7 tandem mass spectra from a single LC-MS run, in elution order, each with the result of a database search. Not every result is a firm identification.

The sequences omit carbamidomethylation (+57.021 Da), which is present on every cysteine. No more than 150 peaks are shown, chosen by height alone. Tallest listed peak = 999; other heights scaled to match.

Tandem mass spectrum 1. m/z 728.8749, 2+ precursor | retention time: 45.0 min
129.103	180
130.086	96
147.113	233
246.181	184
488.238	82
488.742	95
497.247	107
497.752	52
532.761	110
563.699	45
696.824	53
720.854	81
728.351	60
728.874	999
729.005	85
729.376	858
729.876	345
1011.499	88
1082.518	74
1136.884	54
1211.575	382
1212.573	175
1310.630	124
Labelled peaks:
* 728.874 = p 2+
* 729.376 = p 2+ isotope
* 1211.575 = b11
* 729.876 = p 2+ 2nd isotope
* 147.113 = y1
* 246.181 = y2
* 129.103 = y1-H2O
* 1212.573 = b11 isotope
* 1310.630 = b12
* 532.761 = b10-H2O 2+
* 497.247 = b9-H2O 2+
* 130.086 = y1-NH3
* 1011.499 = b9
* 1082.518 = b10
* 497.752 = b9-H2O 2+ isotope
Interpretation: RMLSYGTTTAEVK (80%)

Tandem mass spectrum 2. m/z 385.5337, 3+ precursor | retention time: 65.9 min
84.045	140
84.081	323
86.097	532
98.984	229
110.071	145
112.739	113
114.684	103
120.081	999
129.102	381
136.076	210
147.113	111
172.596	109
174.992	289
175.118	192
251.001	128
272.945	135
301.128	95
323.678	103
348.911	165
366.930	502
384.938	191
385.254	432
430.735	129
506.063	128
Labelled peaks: no ion series assigned
Interpretation: unassigned

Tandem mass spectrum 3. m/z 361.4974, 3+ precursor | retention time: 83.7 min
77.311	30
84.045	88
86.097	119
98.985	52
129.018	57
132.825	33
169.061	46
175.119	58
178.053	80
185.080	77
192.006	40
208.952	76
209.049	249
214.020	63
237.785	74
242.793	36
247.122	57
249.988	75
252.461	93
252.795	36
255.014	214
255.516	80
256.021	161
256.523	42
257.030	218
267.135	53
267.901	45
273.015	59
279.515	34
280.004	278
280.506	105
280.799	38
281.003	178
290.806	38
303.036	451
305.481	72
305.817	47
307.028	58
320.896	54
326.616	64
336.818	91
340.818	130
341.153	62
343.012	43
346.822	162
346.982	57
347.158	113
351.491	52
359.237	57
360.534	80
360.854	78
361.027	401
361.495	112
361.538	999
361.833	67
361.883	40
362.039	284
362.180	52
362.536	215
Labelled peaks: no ion series assigned
Interpretation: unassigned

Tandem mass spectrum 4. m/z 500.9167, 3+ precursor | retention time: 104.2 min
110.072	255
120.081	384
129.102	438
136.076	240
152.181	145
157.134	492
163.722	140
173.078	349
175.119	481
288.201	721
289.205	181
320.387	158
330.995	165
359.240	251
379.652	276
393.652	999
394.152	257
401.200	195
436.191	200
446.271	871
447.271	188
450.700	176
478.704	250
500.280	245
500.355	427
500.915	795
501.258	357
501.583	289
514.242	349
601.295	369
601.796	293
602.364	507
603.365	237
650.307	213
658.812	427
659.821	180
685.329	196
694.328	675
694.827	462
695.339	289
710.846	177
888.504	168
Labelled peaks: no ion series assigned
Interpretation: not identified

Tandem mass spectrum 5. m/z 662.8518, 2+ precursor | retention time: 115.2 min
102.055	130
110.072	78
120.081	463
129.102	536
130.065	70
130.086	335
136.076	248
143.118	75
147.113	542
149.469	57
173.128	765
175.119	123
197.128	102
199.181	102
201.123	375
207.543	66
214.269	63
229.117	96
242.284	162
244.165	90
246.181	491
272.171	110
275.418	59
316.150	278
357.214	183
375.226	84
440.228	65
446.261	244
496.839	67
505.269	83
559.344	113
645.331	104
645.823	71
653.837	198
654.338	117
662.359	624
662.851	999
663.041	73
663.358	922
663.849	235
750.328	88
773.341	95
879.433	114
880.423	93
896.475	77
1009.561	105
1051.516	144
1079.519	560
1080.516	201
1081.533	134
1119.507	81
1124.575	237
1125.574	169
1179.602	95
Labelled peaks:
* 662.851 = p 2+
* 663.358 = p 2+ isotope
* 173.128 = a2
* 147.113 = y1
* 129.102 = y1-H2O
* 120.081 = immonium F
* 201.123 = b2
* 130.086 = y1-NH3
* 316.150 = b3
* 1124.575 = y9
* 653.837 = p-H2O 2+
* 1125.574 = y9 isotope
* 1081.533 = b9
* 654.338 = p-H2O 2+ isotope
* 879.433 = y7-NH3
* 1009.561 = y8
* 229.117 = int(LD)
* 244.165 = y2
* 505.269 = y8 2+
* 896.475 = y7
* 440.228 = y7-NH3 2+
Interpretation: SLDLSRFFDPK (15%) / SLLDSRFFDPK (10%)

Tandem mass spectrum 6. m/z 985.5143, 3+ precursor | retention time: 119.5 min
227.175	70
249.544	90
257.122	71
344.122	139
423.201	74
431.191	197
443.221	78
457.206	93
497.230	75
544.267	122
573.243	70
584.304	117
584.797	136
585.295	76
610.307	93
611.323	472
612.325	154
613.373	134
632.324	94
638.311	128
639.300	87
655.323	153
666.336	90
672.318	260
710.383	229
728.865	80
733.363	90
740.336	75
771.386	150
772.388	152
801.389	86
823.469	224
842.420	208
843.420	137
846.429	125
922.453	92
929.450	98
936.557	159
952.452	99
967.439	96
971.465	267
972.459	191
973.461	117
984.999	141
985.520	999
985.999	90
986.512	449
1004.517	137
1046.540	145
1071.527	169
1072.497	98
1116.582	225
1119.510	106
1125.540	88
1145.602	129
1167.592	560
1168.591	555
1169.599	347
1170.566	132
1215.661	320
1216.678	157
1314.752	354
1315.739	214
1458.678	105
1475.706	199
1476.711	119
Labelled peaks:
* 611.323 = y7
* 710.383 = y8
* 823.469 = y9
* 1475.706 = b14
* 936.557 = y10
* 612.325 = y7 isotope
* 1476.711 = b14 isotope
* 1458.678 = b14-NH3
* 929.450 = b9-H2O
Interpretation: NGLTVSPDYSIEQAPAFDILIVPGGPGAR (60%)

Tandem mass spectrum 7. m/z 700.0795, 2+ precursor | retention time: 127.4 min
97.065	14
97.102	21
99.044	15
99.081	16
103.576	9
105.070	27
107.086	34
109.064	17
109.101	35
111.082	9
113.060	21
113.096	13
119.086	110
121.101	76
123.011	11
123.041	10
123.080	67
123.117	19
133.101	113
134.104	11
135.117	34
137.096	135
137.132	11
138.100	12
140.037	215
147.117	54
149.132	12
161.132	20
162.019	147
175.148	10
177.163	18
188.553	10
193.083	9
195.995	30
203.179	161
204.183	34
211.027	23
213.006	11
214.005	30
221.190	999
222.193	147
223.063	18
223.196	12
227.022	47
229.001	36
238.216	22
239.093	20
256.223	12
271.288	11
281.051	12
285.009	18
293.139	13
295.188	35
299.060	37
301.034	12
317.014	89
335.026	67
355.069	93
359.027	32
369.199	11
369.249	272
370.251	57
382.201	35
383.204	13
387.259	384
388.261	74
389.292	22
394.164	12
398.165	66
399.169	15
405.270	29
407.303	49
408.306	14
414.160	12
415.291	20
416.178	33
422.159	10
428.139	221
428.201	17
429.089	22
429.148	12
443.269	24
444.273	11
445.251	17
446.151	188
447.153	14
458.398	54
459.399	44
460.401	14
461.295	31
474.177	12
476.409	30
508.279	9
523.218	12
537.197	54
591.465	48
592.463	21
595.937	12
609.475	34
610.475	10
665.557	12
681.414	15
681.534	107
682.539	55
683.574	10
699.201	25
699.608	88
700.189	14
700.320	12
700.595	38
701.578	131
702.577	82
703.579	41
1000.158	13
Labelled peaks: no ion series assigned
Interpretation: no peptide assigned

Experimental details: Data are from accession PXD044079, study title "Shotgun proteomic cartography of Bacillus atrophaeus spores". The biological source of the sample is Bacillus atrophaeus ATCC 9372. Proteolysis was carried out with trypsin. MS/MS acquired on Q Exactive HF.